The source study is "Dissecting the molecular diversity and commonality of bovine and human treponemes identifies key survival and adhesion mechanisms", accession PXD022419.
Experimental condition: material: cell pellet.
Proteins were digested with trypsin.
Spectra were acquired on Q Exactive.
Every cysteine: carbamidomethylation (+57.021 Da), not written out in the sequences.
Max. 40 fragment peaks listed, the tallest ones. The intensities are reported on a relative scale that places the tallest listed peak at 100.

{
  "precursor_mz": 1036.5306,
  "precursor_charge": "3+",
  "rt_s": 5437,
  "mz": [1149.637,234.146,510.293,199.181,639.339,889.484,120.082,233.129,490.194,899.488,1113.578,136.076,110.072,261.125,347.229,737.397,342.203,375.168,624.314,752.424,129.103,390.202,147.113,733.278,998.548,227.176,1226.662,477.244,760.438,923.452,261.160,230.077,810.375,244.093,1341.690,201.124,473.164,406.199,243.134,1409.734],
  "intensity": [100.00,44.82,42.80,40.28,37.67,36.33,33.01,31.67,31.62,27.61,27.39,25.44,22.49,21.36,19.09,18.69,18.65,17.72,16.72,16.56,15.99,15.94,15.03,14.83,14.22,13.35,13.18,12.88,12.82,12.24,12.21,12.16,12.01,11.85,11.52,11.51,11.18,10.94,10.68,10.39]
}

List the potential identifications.
LLDAPLHEFLPYNDQDLDVFIEYLSK
Confidence in the match: very high, 99%
Not ruled out: nothing close

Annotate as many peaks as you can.
ion	m/z
y1	147.11
y2	234.15
y3	347.23
y5	639.34
y6	752.42
y7	899.49
y8	998.55
y9	1113.58
y10	1226.66
y11	1341.69
b2	227.18
b3	342.20
b5	510.29
b7	760.44
b8	889.48
b10	1149.64
b12	1409.73
y1-H2O	129.10
a2	199.18
internal LS	201.12
internal ND	230.08
internal PY-CO	233.13
internal IE	243.13
internal DQ	244.09
internal PY	261.13
internal FL	261.16
internal PYN	375.17
internal EFL	390.20
internal IEY	406.20
internal NDQD	473.16
internal PLHE	477.24
internal PYND	490.19
internal PLHEF	624.31
internal PYNDQD	733.28
internal PLHEFL	737.40
imm(H)	110.07
imm(F)	120.08
imm(Y)	136.08

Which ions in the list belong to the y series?
y1, y2, y3, y5, y6, y7, y8, y9, y10 and y11.